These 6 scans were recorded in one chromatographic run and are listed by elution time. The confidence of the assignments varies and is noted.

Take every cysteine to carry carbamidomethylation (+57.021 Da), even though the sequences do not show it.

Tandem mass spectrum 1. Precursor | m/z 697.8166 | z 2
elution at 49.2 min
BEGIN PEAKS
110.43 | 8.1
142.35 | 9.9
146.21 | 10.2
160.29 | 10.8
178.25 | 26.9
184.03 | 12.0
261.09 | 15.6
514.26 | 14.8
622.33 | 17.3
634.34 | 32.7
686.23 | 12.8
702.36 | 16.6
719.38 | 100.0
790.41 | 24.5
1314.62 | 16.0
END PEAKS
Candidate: METNEAPPTYNK
Probability correct: 0.90
Annotation: y(6) = 719.38, y(7) = 790.41, y(5) = 622.33, b(2) = 261.09

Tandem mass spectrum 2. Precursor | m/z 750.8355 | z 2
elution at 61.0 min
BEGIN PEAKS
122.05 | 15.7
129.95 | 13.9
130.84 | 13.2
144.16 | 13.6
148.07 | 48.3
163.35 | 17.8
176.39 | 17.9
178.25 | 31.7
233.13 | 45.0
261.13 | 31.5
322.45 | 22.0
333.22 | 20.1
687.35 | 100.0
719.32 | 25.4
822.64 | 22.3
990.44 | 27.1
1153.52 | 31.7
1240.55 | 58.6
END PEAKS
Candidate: M[Oxidation]LSYSTDPNEATR
Probability correct: 0.90
Annotation: y(6) = 687.35, y(11) = 1240.55, a(2) = 233.13, y(10) = 1153.52, b(2) = 261.13, y(9) = 990.44

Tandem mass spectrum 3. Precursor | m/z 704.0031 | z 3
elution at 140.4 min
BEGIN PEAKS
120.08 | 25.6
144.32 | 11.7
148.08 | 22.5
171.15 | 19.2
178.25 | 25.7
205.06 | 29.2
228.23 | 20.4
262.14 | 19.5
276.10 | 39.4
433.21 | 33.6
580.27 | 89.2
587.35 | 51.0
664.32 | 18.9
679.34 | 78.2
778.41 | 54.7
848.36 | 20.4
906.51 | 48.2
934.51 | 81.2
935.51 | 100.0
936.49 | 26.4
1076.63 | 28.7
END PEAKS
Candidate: GM[Oxidation]AMNLDVDNVGVVVFGNDK
Probability correct: 0.90
Annotation: y(5) = 580.27, y(9) = 934.51, y(6) = 679.34, y(7) = 778.41, b(3) = 276.10, y(4) = 433.21, b(2) = 205.06, imm F = 120.08, b(8) = 848.36, y(2) = 262.14

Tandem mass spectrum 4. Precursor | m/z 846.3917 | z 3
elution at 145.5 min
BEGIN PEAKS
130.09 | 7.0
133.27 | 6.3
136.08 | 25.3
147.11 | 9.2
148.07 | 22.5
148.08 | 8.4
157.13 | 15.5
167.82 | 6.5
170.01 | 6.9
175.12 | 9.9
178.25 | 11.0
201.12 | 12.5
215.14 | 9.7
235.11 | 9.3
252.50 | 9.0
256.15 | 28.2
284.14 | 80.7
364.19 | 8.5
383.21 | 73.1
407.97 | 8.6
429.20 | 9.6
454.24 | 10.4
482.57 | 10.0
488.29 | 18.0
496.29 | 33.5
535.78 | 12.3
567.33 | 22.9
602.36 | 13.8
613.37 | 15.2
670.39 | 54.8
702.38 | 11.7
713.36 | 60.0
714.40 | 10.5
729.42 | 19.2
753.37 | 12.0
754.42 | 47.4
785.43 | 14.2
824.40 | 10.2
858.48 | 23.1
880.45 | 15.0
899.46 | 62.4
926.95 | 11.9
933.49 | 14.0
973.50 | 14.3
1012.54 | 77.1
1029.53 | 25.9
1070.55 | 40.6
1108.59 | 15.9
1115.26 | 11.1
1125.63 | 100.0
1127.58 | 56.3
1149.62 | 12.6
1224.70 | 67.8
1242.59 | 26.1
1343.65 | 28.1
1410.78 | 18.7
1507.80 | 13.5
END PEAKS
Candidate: QDACWAVSYLTDGPDEQIELAR
Probability correct: 0.90
Annotation: y(10) = 1127.58, y(9) = 1070.55, y(12) = 1343.65, y(11) = 1242.59, imm Y = 136.08, y(7) = 858.48, y(6) = 729.42, y(4) = 488.29, y(8) = 973.50, y(9)²⁺ = 535.78, y(1) = 175.12

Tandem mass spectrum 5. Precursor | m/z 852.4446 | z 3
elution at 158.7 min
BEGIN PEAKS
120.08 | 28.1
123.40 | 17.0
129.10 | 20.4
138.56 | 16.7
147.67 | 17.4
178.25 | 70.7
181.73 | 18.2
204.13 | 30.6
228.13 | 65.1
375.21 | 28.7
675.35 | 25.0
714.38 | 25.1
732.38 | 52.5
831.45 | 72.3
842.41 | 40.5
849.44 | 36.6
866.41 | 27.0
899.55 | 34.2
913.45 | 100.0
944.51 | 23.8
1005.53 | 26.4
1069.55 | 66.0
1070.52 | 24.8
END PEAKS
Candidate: LNFIDVATGSLGQGLGVATGM[Oxidation]AYVGK
Probability correct: 0.60
Other contenders: none of these (prob. 0.40)
Annotation: y(9) = 913.45, y(11) = 1069.55, b(2) = 228.13, y(8) = 842.41, y(2) = 204.13, b(3) = 375.21, imm F = 120.08, y(14)-H2O²⁺ = 675.35, y(1)-H2O = 129.10

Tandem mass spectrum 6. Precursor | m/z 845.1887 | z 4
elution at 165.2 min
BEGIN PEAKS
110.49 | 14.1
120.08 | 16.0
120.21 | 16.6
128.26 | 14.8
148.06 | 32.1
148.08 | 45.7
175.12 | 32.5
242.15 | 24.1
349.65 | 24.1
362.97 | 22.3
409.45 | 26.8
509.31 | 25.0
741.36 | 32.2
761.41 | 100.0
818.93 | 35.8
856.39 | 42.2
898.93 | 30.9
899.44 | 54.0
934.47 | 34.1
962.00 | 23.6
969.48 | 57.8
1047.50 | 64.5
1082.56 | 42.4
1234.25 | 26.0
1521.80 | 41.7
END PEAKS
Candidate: AGTLLAIGIISSGIQDACDPASALLLDHVQSDR
Probability correct: 0.90
Annotation: y(14)²⁺ = 761.41, y(19)-NH3²⁺ = 1047.50, y(8) = 969.48, y(9) = 1082.56, y(7) = 856.39, y(14) = 1521.80, y(15)²⁺ = 818.93, y(17)²⁺ = 934.47, y(1) = 175.12, y(6) = 741.36, y(16)²⁺ = 898.93, b(6)-H2O = 509.31

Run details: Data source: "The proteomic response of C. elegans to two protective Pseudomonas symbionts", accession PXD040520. In terms of species, the sample is from Caenorhabditis elegans. The study asks how two protective Pseudomonas isolates from the natural C. elegans microbiota change the host proteome. Wild-type worms were raised on peptone-free medium plates with lawns of P. lurida MYb11, P. fluorescens MYb115 or the control E. coli OP50, and were harvested as young adults, with four biological replicates per diet. Sample conditions: material: whole body; genotype: wild type; treatment: Pseudomonas lurida MYb11; time: 12 h post L4 (young adult); medium: peptone-free medium plates. Digestion was done with trypsin. Fragmentation: HCD; instrument: Orbitrap Fusion Lumos.